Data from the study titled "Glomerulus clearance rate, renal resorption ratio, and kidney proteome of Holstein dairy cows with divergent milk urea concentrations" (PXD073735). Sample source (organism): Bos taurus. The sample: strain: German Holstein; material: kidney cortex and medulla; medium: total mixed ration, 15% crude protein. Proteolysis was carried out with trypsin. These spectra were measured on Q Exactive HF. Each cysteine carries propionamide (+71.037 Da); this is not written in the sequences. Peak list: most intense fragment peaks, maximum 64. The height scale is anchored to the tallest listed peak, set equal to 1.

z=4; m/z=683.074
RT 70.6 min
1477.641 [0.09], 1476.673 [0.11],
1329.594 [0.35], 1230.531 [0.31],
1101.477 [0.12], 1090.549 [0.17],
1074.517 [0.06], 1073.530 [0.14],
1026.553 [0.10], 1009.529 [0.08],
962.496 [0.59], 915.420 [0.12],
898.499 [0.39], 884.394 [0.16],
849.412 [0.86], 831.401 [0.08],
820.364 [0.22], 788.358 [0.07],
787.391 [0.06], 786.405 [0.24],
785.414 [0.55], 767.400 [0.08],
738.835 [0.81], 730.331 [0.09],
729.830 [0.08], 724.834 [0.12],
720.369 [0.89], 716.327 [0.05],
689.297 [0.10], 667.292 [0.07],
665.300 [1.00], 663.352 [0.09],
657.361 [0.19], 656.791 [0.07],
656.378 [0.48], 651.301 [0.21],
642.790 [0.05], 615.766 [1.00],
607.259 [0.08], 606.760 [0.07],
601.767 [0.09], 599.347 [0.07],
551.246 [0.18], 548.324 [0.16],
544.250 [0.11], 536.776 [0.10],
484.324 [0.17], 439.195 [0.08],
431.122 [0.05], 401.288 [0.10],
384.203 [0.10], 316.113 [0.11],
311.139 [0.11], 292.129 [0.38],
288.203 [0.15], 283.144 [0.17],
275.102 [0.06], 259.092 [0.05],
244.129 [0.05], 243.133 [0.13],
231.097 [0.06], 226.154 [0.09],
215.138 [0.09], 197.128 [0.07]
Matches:
1. KDYHIEEGEEVFYQLEGDM[+15.9949]LLR	very high, 99%
Modifications: oxidation on M19 | Chemical formula: C121H181N29O41S | Intensity explained: 82% | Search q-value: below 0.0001 | Source protein: 3-hydroxyanthranilate 3,4-dioxygenase (HAAO, Q0VCA8) | Species: Bos taurus | Neutral mass: 2728.267 Da
Peak assignments: b10^2 at 615.766; b11^2 at 665.300; y6 at 720.369; y7 at 849.412; b12^2 at 738.835; y8 at 962.496; y7-CH4SO at 785.414; y8-CH4SO at 898.499; internal YQ at 292.129; b11 at 1329.594; b10 at 1230.531; b13^2 at 820.364; b9^2 at 551.246; internal FY-CO at 283.144; y9 at 1090.549; y4-CH4SO at 484.324; b14^2 at 884.394; y4 at 548.324; y2 at 288.203; y9-NH3 at 1073.530; internal IE at 243.133; b9 at 1101.477; b7 at 915.420; internal EEG at 316.113; internal FY at 311.139; b12 at 1476.673; b4 at 544.250; y9-CH4SO at 1026.553; y9-H2O^2 at 536.776; y3 at 401.288; y5 at 663.352; internal IE-CO at 215.138; b12-H2O^2 isotope at 730.331; internal FYQ at 439.195; b10-NH3^2 at 607.259; b12-H2O^2 at 729.830; y7-H2O at 831.401; b11-NH3^2 at 656.791; y5-CH4SO at 599.347; b10-H2O^2 at 606.760; internal EE-CO at 231.097; b2 at 244.129; internal EE at 259.092